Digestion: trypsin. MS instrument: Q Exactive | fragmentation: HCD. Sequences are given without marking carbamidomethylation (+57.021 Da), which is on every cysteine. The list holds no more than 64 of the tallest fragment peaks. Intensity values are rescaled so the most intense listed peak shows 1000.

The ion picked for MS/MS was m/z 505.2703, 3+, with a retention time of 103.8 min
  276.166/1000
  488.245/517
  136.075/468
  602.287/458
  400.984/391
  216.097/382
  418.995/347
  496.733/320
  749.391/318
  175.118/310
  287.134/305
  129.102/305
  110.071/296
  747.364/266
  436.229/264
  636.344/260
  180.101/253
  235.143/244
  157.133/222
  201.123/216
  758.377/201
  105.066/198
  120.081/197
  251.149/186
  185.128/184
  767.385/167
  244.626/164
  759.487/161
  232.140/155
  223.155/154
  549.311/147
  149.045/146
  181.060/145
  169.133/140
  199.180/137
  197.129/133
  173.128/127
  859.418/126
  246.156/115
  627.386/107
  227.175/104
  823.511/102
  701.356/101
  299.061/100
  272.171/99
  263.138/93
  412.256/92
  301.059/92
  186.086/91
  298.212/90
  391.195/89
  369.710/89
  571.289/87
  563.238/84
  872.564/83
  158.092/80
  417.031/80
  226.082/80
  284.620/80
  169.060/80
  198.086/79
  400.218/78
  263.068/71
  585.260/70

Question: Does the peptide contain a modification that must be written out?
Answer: No, nothing to report.

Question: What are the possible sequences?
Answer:
1. SQAILAATGVNPDTR [near certain, 99%]

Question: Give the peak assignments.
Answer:
- y1, 175.118
- y2, 276.166
- y3, 391.195
- y4, 488.245
- y4++, 244.626
- y5, 602.287
- y6, 701.356
- y7, 758.377
- y8, 859.418
- b2, 216.097
- b3, 287.134
- b4, 400.218
- y1-NH3, 158.092
- y5-NH3, 585.260
- b2-H2O, 198.086
- internal-AIL, 298.212

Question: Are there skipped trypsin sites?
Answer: Missed sites: 0.

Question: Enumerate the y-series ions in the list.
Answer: y1, y2, y3, y4, y5, y6, y7 and y8.